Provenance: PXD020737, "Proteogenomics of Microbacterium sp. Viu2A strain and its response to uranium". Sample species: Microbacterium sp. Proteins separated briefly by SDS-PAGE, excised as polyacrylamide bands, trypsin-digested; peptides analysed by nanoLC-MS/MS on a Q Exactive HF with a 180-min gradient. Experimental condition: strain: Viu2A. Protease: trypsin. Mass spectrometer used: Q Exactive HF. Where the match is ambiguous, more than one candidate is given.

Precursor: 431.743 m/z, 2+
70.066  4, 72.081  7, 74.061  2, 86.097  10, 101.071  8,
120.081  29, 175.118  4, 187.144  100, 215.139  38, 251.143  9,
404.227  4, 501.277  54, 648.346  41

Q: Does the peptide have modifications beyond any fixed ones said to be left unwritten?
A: No modifications to list.

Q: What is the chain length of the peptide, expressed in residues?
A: The peptide is 7 residues long.

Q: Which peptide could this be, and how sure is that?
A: TLFPQTR - high, 99%

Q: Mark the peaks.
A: 70.07 (imm(P)) | 74.06 (a1) | 86.10 (imm(L/I)) | 101.07 (imm(Q)) | 120.08 (imm(F)) | 175.12 (y1) | 187.14 (a2) | 215.14 (b2) | 251.14 (y4^2) | 404.23 (y3) | 501.28 (y4) | 648.35 (y5)

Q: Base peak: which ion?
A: m/z 187.144 corresponds to a2, i.e. the first 2 residues (TL), charge 1+, minus CO.